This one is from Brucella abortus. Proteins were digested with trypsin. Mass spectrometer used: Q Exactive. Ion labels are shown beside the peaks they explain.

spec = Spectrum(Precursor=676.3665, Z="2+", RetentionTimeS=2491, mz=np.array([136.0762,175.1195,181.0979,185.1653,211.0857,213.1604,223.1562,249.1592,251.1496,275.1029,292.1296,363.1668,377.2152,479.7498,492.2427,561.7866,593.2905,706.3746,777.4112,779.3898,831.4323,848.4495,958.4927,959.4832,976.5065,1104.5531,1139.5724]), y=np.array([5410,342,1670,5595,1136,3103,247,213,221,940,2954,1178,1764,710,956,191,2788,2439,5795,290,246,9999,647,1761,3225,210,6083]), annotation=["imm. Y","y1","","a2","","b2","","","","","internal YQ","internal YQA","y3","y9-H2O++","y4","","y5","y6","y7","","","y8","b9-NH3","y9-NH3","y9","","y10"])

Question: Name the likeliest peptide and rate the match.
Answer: VIYQAALTDTTR
Probability correct: 0.99